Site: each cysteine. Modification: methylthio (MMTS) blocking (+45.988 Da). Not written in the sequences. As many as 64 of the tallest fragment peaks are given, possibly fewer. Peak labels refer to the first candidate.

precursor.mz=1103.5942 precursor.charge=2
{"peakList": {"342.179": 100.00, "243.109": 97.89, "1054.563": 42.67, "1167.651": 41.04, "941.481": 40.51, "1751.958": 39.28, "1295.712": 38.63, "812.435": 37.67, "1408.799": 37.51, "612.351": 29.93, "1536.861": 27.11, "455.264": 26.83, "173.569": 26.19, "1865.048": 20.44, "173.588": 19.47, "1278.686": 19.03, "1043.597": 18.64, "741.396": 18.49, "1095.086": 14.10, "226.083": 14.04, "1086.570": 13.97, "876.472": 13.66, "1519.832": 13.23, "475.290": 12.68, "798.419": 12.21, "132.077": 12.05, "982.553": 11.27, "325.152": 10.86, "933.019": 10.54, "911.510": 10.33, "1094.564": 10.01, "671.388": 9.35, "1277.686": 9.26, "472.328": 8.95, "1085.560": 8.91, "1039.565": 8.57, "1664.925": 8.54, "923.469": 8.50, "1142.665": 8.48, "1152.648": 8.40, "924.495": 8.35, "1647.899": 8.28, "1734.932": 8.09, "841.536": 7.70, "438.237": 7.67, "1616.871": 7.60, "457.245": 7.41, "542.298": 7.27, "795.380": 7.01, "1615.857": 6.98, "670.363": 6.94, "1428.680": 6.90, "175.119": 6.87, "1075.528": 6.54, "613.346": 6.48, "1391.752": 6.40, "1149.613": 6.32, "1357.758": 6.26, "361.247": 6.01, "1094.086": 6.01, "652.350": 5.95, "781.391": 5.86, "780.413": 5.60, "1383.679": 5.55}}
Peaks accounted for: 361.25 [y3 +TLK]; 475.29 [y4 +N]; 612.35 [y5 +H]; 741.40 [y6 +E]; 812.44 [y7 +A]; 941.48 [y8 +E]; 1054.56 [y9 +L]; 1167.65 [y10 +L]; 1295.71 [y11 +Q]; 1408.80 [y12 +L]; 1536.86 [y13 +Q]; 1664.93 [y14 +Q]; 1751.96 [y15 +S]; 876.47 [y15++]; 1865.05 [y16 +L]; 933.02 [y16++]; 982.55 [y17++ +V]; 243.11 [b2 +NQ]; 342.18 [b3 +V]; 455.26 [b4 +L]; 542.30 [b5 +S]; 670.36 [b6 +Q]; 798.42 [b7 +Q]; 911.51 [b8 +L]; 1039.57 [b9 +Q]; 1152.65 [b10 +L]; 923.47 [b16++]; 1277.69 [y11-H2O]; 1278.69 [y11-NH3]; 1391.75 [y12-NH3]; 1519.83 [y13-NH3]; 1647.90 [y14-NH3]; 1734.93 [y15-NH3]; 924.50 [y16-NH3++]; 226.08 [b2-NH3]; 325.15 [b3-NH3]; 438.24 [b4-NH3]; 652.35 [b6-H2O]; 780.41 [b7-H2O]; 781.39 [b7-NH3]; 1095.09 [prec-NH3++]; 457.25 [internal LSQQ]
Peptide matches:
#1 NQVLSQQLQLLEAEHNTLK [secure]
Mods: none
Molecular formula: C95H160N28O32
Calculated monoisotopic mass: 2205.1753 Da
Precursor mass error: -0.7 ppm
Intensity explained: 80%
Bonds covered: 15 of 18
Organism: Mus musculus
Precursor neutral mass: 2205.174 Da
Order taken from the database: N1-Q2, T17-K19

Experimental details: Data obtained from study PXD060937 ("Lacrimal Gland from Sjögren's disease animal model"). Biological source: Mus musculus. Conditions of this sample: material: lacrimal gland; strain: BALB/c; health: healthy control; time: 38 weeks of age; extract: urea lysate, S-Trap tryptic digest. For digestion, trypsin was used. Precursors were fragmented using HCD; instrument: Orbitrap Fusion ETD.